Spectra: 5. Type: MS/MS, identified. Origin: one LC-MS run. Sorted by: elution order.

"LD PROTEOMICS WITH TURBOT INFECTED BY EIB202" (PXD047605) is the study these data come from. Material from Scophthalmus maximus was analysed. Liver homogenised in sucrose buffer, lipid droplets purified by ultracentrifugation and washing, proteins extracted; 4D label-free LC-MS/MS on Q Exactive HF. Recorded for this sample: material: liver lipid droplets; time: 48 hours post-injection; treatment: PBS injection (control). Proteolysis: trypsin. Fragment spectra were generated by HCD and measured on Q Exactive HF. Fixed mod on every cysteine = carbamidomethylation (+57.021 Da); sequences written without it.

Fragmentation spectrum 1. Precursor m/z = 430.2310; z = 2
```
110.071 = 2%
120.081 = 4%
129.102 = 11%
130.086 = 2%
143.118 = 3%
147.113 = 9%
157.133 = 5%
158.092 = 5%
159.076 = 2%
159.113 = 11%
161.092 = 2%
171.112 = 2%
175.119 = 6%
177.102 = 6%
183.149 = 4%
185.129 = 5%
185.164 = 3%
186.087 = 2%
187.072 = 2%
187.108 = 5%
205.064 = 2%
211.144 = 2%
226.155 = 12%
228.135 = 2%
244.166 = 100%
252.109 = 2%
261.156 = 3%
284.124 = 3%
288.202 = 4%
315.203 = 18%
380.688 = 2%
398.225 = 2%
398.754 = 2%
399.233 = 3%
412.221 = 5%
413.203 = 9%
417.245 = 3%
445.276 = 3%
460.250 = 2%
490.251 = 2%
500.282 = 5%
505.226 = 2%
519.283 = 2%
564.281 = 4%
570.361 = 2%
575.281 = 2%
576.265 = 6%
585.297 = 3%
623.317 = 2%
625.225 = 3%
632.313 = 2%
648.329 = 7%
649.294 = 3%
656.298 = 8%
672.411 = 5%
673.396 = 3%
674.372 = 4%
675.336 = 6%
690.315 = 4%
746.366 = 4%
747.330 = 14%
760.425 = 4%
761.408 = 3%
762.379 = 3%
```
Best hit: LAVAGDDAK [good, 90%]
Mass error: +3.2 ppm
Intensity explained: 13%
Peaks accounted for:
```
110.071 = 2% "unassigned"
120.081 = 4% "unassigned"
129.102 = 11% "y_1-H2O"
130.086 = 2% "y_1-NH3"
143.118 = 3% "unassigned"
147.113 = 9% "y_1"
157.133 = 5% "a_2"
158.092 = 5% "unassigned"
159.076 = 2% "unassigned"
159.113 = 11% "unassigned"
161.092 = 2% "unassigned"
171.112 = 2% "unassigned"
175.119 = 6% "unassigned"
177.102 = 6% "unassigned"
183.149 = 4% "unassigned"
185.129 = 5% "b_2"
185.164 = 3% "unassigned"
186.087 = 2% "unassigned"
187.072 = 2% "unassigned"
187.108 = 5% "unassigned"
205.064 = 2% "unassigned"
211.144 = 2% "unassigned"
226.155 = 12% "unassigned"
228.135 = 2% "unassigned"
244.166 = 100% "unassigned"
252.109 = 2% "unassigned"
261.156 = 3% "unassigned"
284.124 = 3% "unassigned"
288.202 = 4% "unassigned"
315.203 = 18% "unassigned"
380.688 = 2% "unassigned"
398.225 = 2% "unassigned"
398.754 = 2% "unassigned"
399.233 = 3% "unassigned"
412.221 = 5% "unassigned"
413.203 = 9% "unassigned"
417.245 = 3% "unassigned"
445.276 = 3% "unassigned"
460.250 = 2% "unassigned"
490.251 = 2% "unassigned"
500.282 = 5% "unassigned"
505.226 = 2% "y_5"
519.283 = 2% "unassigned"
564.281 = 4% "unassigned"
570.361 = 2% "unassigned"
575.281 = 2% "unassigned"
576.265 = 6% "y_6"
585.297 = 3% "unassigned"
623.317 = 2% "unassigned"
625.225 = 3% "unassigned"
632.313 = 2% "unassigned"
648.329 = 7% "unassigned"
649.294 = 3% "unassigned"
656.298 = 8% "unassigned"
672.411 = 5% "unassigned"
673.396 = 3% "unassigned"
674.372 = 4% "unassigned"
675.336 = 6% "y_7"
690.315 = 4% "unassigned"
746.366 = 4% "y_8"
747.330 = 14% "unassigned"
760.425 = 4% "unassigned"
761.408 = 3% "unassigned"
762.379 = 3% "unassigned"
```

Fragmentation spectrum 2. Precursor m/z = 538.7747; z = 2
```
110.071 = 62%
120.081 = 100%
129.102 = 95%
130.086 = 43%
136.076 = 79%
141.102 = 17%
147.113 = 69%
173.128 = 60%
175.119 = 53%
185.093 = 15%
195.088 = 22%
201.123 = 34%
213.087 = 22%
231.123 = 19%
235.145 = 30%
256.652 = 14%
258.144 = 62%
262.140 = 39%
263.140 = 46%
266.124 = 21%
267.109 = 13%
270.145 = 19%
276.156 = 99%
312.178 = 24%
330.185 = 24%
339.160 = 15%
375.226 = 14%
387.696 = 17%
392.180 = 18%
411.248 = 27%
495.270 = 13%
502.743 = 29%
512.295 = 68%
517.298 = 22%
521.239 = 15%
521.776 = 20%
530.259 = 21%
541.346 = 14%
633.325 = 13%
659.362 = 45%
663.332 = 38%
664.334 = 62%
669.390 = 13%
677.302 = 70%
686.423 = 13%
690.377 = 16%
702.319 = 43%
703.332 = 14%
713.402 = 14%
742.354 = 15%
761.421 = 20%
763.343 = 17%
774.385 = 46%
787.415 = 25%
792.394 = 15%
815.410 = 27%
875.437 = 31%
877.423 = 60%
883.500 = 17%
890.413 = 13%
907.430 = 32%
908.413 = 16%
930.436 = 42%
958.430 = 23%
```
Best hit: RMDELGIDK [good, 90%]
Mass error: +1.5 ppm
Intensity explained: 20%
Peaks accounted for:
```
110.071 = 62% "unassigned"
120.081 = 100% "unassigned"
129.102 = 95% "y_1-H2O"
130.086 = 43% "y_1-NH3"
136.076 = 79% "unassigned"
141.102 = 17% "unassigned"
147.113 = 69% "y_1"
173.128 = 60% "unassigned"
175.119 = 53% "unassigned"
185.093 = 15% "unassigned"
195.088 = 22% "unassigned"
201.123 = 34% "unassigned"
213.087 = 22% "unassigned"
231.123 = 19% "unassigned"
235.145 = 30% "unassigned"
256.652 = 14% "unassigned"
258.144 = 62% "unassigned"
262.140 = 39% "y_2"
263.140 = 46% "unassigned"
266.124 = 21% "unassigned"
267.109 = 13% "unassigned"
270.145 = 19% "unassigned"
276.156 = 99% "unassigned"
312.178 = 24% "unassigned"
330.185 = 24% "unassigned"
339.160 = 15% "unassigned"
375.226 = 14% "y_3"
387.696 = 17% "unassigned"
392.180 = 18% "unassigned"
411.248 = 27% "unassigned"
495.270 = 13% "unassigned"
502.743 = 29% "unassigned"
512.295 = 68% "unassigned"
517.298 = 22% "unassigned"
521.239 = 15% "unassigned"
521.776 = 20% "unassigned"
530.259 = 21% "parent-NH3(2+)"
541.346 = 14% "unassigned"
633.325 = 13% "unassigned"
659.362 = 45% "unassigned"
663.332 = 38% "unassigned"
664.334 = 62% "unassigned"
669.390 = 13% "unassigned"
677.302 = 70% "unassigned"
686.423 = 13% "unassigned"
690.377 = 16% "unassigned"
702.319 = 43% "b_6"
703.332 = 14% "unassigned"
713.402 = 14% "unassigned"
742.354 = 15% "unassigned"
761.421 = 20% "unassigned"
763.343 = 17% "unassigned"
774.385 = 46% "unassigned"
787.415 = 25% "a_7"
792.394 = 15% "unassigned"
815.410 = 27% "b_7"
875.437 = 31% "unassigned"
877.423 = 60% "unassigned"
883.500 = 17% "unassigned"
890.413 = 13% "unassigned"
907.430 = 32% "unassigned"
908.413 = 16% "unassigned"
930.436 = 42% "b_8"
958.430 = 23% "unassigned"
```
Apparently also in the isolation window: KHEAFETDFTVHR, 3+, precursor 539.60. Ions: y_1 175.119, y_2 312.178, y_3 411.248, y_4 512.295, y_5 659.362, b_6 742.354, y_6 774.385, y_7 875.437, b_8 958.430

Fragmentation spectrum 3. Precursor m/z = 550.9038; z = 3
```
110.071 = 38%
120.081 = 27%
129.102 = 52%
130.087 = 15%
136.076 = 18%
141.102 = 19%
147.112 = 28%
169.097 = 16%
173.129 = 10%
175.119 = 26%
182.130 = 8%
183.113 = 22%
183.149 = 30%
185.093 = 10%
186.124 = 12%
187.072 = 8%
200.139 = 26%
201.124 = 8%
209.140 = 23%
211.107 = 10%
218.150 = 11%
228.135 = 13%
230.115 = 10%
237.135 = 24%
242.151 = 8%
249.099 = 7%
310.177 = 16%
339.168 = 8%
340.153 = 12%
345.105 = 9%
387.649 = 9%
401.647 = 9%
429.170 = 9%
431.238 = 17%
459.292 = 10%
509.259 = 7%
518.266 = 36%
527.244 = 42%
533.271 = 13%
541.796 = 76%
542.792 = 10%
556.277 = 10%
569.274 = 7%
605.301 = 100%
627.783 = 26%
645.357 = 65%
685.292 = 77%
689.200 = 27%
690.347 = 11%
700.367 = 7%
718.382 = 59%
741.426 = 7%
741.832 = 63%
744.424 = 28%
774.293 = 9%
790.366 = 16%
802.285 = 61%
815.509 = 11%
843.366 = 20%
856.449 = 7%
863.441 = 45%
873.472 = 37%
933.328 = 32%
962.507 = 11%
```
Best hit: DCHEM(ox)LMISSGQAR [firm, 99%]
Mass error: -3.9 ppm
Intensity explained: 29%
Peaks accounted for:
```
110.071 = 38% "Imm-H"
120.081 = 27% "unassigned"
129.102 = 52% "unassigned"
130.087 = 15% "unassigned"
136.076 = 18% "unassigned"
141.102 = 19% "unassigned"
147.112 = 28% "unassigned"
169.097 = 16% "unassigned"
173.129 = 10% "unassigned"
175.119 = 26% "y_1"
182.130 = 8% "unassigned"
183.113 = 22% "unassigned"
183.149 = 30% "unassigned"
185.093 = 10% "unassigned"
186.124 = 12% "unassigned"
187.072 = 8% "unassigned"
200.139 = 26% "unassigned"
201.124 = 8% "unassigned"
209.140 = 23% "unassigned"
211.107 = 10% "unassigned"
218.150 = 11% "unassigned"
228.135 = 13% "unassigned"
230.115 = 10% "unassigned"
237.135 = 24% "unassigned"
242.151 = 8% "unassigned"
249.099 = 7% "unassigned"
310.177 = 16% "unassigned"
339.168 = 8% "unassigned"
340.153 = 12% "unassigned"
345.105 = 9% "b_5(2+)"
387.649 = 9% "unassigned"
401.647 = 9% "b_6(2+)"
429.170 = 9% "unassigned"
431.238 = 17% "y_4"
459.292 = 10% "unassigned"
509.259 = 7% "unassigned"
518.266 = 36% "y_5"
527.244 = 42% "unassigned"
533.271 = 13% "unassigned"
541.796 = 76% "unassigned"
542.792 = 10% "unassigned"
556.277 = 10% "unassigned"
569.274 = 7% "unassigned"
605.301 = 100% "y_6"
627.783 = 26% "unassigned"
645.357 = 65% "unassigned"
685.292 = 77% "unassigned"
689.200 = 27% "b_5"
690.347 = 11% "unassigned"
700.367 = 7% "y_7-H2O"
718.382 = 59% "y_7"
741.426 = 7% "unassigned"
741.832 = 63% "unassigned"
744.424 = 28% "unassigned"
774.293 = 9% "a_6"
790.366 = 16% "unassigned"
802.285 = 61% "b_6"
815.509 = 11% "unassigned"
843.366 = 20% "unassigned"
856.449 = 7% "unassigned"
863.441 = 45% "unassigned"
873.472 = 37% "unassigned"
933.328 = 32% "b_7"
962.507 = 11% "y_9"
```
Apparently also in the isolation window: QVEVGELQAK, 2+, precursor 550.80. Ions: y_1 147.112, y_2 218.150, b_2 228.135, y_4 459.292, y_6 645.357, y_7 744.424, y_8 873.472

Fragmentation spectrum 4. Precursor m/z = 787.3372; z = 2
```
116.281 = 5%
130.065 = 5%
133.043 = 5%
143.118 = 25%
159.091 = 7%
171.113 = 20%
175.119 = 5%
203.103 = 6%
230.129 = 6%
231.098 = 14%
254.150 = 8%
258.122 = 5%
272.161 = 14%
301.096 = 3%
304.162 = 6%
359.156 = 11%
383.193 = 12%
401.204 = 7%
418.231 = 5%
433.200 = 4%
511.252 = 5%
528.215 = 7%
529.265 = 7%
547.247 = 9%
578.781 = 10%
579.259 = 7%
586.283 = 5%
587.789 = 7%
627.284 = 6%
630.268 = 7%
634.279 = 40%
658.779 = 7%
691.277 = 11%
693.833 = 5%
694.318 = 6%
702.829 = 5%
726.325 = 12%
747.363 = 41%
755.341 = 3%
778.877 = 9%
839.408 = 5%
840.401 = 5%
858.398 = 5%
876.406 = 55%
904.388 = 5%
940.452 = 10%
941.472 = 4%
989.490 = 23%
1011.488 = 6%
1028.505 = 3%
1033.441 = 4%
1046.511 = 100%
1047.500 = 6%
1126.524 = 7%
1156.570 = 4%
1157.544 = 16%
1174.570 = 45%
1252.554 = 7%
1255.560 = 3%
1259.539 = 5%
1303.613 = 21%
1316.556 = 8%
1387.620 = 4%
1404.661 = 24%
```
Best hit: WAGPEENVYSM(ox)M(ox)K [good, 90%]
Mass error: +0.6 ppm
Intensity explained: 12%
Peaks accounted for:
```
116.281 = 5% "unassigned"
130.065 = 5% "unassigned"
133.043 = 5% "unassigned"
143.118 = 25% "unassigned"
159.091 = 7% "Imm-W"
171.113 = 20% "unassigned"
175.119 = 5% "unassigned"
203.103 = 6% "unassigned"
230.129 = 6% "a_2"
231.098 = 14% "unassigned"
254.150 = 8% "unassigned"
258.122 = 5% "b_2"
272.161 = 14% "unassigned"
301.096 = 3% "unassigned"
304.162 = 6% "unassigned"
359.156 = 11% "unassigned"
383.193 = 12% "unassigned"
401.204 = 7% "unassigned"
418.231 = 5% "unassigned"
433.200 = 4% "unassigned"
511.252 = 5% "unassigned"
528.215 = 7% "y_4"
529.265 = 7% "unassigned"
547.247 = 9% "unassigned"
578.781 = 10% "unassigned"
579.259 = 7% "unassigned"
586.283 = 5% "unassigned"
587.789 = 7% "unassigned"
627.284 = 6% "y_5-CH4SO"
630.268 = 7% "y_10(2+)"
634.279 = 40% "unassigned"
658.779 = 7% "y_11(2+)"
691.277 = 11% "y_5"
693.833 = 5% "unassigned"
694.318 = 6% "unassigned"
702.829 = 5% "unassigned"
726.325 = 12% "unassigned"
747.363 = 41% "unassigned"
755.341 = 3% "parent-CH4SO(2+)"
778.877 = 9% "unassigned"
839.408 = 5% "unassigned"
840.401 = 5% "unassigned"
858.398 = 5% "unassigned"
876.406 = 55% "unassigned"
904.388 = 5% "y_7"
940.452 = 10% "unassigned"
941.472 = 4% "unassigned"
989.490 = 23% "unassigned"
1011.488 = 6% "unassigned"
1028.505 = 3% "unassigned"
1033.441 = 4% "y_8"
1046.511 = 100% "unassigned"
1047.500 = 6% "unassigned"
1126.524 = 7% "unassigned"
1156.570 = 4% "unassigned"
1157.544 = 16% "unassigned"
1174.570 = 45% "unassigned"
1252.554 = 7% "y_11-CH4SO"
1255.560 = 3% "unassigned"
1259.539 = 5% "y_10"
1303.613 = 21% "unassigned"
1316.556 = 8% "y_11"
1387.620 = 4% "unassigned"
1404.661 = 24% "unassigned"
```
Apparently also in the isolation window: AVTEQGLELSNEER, 2+, precursor 787.89. Ions: b_2 171.113, y_1 175.119, b_3 272.161, y_2 304.162, b_4 401.204, b_5 529.265, y_4 547.247, b_6 586.283, y_5 634.279, y_6 747.363, y_7 876.406, y_8 989.490, y_9 1046.511, y_10 1174.570, y_11 1303.613, y_12 1404.661

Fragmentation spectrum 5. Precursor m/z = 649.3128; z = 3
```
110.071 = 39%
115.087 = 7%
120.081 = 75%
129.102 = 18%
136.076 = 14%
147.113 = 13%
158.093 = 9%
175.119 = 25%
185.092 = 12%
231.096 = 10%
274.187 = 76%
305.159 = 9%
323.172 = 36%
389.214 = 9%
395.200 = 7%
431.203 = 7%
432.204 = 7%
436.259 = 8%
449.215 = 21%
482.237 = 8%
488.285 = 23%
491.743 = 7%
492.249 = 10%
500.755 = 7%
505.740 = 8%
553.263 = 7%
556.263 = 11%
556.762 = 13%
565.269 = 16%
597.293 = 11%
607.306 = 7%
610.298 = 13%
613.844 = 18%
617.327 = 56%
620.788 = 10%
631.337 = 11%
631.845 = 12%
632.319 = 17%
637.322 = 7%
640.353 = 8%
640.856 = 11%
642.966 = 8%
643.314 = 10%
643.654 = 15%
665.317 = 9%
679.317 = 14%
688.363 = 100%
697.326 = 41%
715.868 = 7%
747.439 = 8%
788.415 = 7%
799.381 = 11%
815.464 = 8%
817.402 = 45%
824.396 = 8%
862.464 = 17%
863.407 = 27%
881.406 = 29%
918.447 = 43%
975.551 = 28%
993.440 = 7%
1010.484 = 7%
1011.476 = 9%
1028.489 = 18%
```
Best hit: GSIHSQSPSFTEAEVDVR [firm, 99%]
Mass error: -0.6 ppm
Intensity explained: 68%
Peaks accounted for:
```
110.071 = 39% "Imm-H"
115.087 = 7% "unassigned"
120.081 = 75% "Imm-F"
129.102 = 18% "unassigned"
136.076 = 14% "unassigned"
147.113 = 13% "unassigned"
158.093 = 9% "y_1-NH3"
175.119 = 25% "y_1"
185.092 = 12% "internal SP"
231.096 = 10% "internal TE"
274.187 = 76% "y_2"
305.159 = 9% "unassigned"
323.172 = 36% "unassigned"
389.214 = 9% "y_3"
395.200 = 7% "b_4"
431.203 = 7% "unassigned"
432.204 = 7% "b_9-H2O(2+)"
436.259 = 8% "unassigned"
449.215 = 21% "unassigned"
482.237 = 8% "b_5"
488.285 = 23% "y_4"
491.743 = 7% "unassigned"
492.249 = 10% "unassigned"
500.755 = 7% "unassigned"
505.740 = 8% "b_10-H2O(2+)"
553.263 = 7% "unassigned"
556.263 = 11% "b_11-H2O(2+)"
556.762 = 13% "b_11-NH3(2+)"
565.269 = 16% "b_11(2+)"
597.293 = 11% "unassigned"
607.306 = 7% "unassigned"
610.298 = 13% "b_6"
613.844 = 18% "unassigned"
617.327 = 56% "y_5"
620.788 = 10% "b_12-H2O(2+)"
631.337 = 11% "unassigned"
631.845 = 12% "unassigned"
632.319 = 17% "unassigned"
637.322 = 7% "unassigned"
640.353 = 8% "unassigned"
640.856 = 11% "unassigned"
642.966 = 8% "unassigned"
643.314 = 10% "parent-H2O(3+)"
643.654 = 15% "parent-H2O(3+) iso1"
665.317 = 9% "b_13(2+)"
679.317 = 14% "b_7-H2O"
688.363 = 100% "y_6"
697.326 = 41% "b_7"
715.868 = 7% "unassigned"
747.439 = 8% "unassigned"
788.415 = 7% "unassigned"
799.381 = 11% "y_7-H2O"
815.464 = 8% "unassigned"
817.402 = 45% "y_7"
824.396 = 8% "unassigned"
862.464 = 17% "unassigned"
863.407 = 27% "b_9-H2O"
881.406 = 29% "b_9"
918.447 = 43% "y_8"
975.551 = 28% "unassigned"
993.440 = 7% "unassigned"
1010.484 = 7% "b_10-H2O"
1011.476 = 9% "unassigned"
1028.489 = 18% "b_10"
```